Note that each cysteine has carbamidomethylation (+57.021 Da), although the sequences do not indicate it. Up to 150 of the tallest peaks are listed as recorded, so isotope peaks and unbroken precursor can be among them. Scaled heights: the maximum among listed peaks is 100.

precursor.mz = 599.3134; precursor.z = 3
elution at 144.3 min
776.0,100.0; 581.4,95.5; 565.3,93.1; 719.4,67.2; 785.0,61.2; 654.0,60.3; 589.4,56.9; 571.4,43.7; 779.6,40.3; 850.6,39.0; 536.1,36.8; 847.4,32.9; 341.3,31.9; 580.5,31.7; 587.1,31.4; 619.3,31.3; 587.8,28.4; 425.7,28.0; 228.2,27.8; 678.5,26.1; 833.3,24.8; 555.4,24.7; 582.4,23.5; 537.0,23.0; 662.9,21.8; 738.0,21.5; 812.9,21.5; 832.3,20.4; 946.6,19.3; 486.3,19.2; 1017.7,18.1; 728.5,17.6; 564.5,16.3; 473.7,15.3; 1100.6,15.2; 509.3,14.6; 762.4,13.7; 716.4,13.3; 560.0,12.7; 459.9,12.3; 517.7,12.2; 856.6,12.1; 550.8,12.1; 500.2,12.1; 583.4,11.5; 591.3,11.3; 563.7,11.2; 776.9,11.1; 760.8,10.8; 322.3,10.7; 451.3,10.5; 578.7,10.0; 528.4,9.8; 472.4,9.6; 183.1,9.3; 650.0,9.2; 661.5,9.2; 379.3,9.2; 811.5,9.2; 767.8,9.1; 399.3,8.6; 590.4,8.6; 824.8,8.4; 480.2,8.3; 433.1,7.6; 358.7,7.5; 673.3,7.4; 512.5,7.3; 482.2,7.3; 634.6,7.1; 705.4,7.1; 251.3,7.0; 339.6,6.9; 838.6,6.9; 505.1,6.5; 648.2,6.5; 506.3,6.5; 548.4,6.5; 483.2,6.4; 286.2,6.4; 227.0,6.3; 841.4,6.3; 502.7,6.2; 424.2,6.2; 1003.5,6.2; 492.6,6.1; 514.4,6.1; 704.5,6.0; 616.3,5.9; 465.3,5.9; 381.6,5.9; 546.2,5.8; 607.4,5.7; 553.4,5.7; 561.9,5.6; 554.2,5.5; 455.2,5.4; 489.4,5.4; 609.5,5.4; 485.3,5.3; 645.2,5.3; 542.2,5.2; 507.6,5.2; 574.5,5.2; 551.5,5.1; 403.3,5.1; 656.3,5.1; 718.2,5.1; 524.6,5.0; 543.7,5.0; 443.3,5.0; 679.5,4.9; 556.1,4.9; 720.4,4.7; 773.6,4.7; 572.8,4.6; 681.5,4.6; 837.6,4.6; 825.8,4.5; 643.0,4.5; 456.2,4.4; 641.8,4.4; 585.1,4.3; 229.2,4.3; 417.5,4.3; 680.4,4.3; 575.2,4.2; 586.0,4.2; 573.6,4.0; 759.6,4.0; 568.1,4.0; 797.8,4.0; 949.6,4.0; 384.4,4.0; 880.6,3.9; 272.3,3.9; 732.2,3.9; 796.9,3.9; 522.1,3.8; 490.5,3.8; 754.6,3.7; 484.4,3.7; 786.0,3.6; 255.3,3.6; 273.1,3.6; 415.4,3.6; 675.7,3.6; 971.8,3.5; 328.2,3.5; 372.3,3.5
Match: LNIMFPMVATINEFR - confident, 99%
Calculated monoisotopic mass: 1794.9161 Da; Mass error: +1.3 ppm; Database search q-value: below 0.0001; Order not fixed by the main ion series: L1-N2
Marked peaks:
322.3 y2 +FR
451.3 y3 +E
565.3 y4 +N
678.5 y5 +I
779.6 y6 +T
850.6 y7 +A
425.7 y7++
949.6 y8 +V
589.4 y10++ +PM
662.9 y11++ +F
728.5 y12++ +M
785.0 y13++ +I
228.2 b2 +LN
341.3 b3 +I
472.4 b4 +M
619.3 b5 +F
716.4 b6 +P
847.4 b7 +M
946.6 b8 +V
473.7 b8++
1017.7 b9 +A
509.3 b9++
560.0 b10++ +T
738.0 b13++ +INE
811.5 b14++ +F
762.4 y6-NH3
1100.6 b10-H2O
679.5 y5 isotope

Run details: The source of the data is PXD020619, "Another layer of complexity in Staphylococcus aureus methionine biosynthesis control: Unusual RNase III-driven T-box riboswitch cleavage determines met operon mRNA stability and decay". Source species: Staphylococcus aureus subsp. aureus str. Newman. Recorded for this sample: strain: Newman; material: cells; medium: chemically defined medium without methionine; treatment: methionine addition after methionine deprivation; dose: 10 mM methionine; time: 240 min after methionine addition; method: Orbitrap Elite, label-free. Cleaved with trypsin. Fragmentation | CID. Fragment m/z values are accurate only to about 0.5.